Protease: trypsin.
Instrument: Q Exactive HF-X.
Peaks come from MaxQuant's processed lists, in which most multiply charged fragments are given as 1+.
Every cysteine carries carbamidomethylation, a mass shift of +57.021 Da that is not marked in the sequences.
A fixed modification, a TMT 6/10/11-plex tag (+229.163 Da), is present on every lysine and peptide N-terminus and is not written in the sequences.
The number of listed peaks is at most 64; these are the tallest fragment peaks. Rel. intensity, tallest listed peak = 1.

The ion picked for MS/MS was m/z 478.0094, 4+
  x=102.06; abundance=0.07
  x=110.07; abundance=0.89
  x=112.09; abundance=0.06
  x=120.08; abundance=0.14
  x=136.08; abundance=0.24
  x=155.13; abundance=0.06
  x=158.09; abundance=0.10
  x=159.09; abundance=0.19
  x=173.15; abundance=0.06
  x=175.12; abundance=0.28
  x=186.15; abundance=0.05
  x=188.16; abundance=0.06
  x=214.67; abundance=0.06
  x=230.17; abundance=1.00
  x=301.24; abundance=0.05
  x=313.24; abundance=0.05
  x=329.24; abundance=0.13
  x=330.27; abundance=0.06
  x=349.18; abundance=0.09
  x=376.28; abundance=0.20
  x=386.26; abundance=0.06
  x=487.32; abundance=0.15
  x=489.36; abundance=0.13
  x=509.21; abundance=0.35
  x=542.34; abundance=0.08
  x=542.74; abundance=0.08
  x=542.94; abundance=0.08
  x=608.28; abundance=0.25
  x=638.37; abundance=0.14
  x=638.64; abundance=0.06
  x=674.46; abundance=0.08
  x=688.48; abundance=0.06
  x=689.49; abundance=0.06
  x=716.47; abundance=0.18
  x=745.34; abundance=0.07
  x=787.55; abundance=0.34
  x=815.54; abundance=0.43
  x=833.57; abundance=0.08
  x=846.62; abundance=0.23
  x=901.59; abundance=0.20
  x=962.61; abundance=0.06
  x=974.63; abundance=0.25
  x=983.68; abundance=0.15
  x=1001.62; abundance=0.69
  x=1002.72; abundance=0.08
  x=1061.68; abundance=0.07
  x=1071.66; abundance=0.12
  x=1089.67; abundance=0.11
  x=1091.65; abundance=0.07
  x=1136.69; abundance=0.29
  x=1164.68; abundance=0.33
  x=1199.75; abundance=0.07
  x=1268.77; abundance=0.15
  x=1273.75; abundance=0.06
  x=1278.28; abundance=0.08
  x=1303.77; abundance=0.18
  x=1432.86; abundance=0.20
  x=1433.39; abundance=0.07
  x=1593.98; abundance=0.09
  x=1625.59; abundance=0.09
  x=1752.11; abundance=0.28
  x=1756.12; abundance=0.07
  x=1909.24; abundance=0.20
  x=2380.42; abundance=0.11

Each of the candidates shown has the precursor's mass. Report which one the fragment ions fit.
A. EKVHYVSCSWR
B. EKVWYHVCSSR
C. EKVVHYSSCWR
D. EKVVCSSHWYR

Candidate B, EKVWYHVCSSR.

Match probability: 99%
Ion assignments:
175.12: y1
349.18: y3
509.21: y4
608.28: y5
745.34: y6
716.47: b2
815.54: b3
1001.62: b4
1164.68: b5
158.09: y1-NH3
688.48: a2
787.55: a3
1136.69: a5
102.06: immonium E
110.07: immonium H
112.09: immonium R-NH3
136.08: immonium Y
159.09: immonium W
230.17: tag ion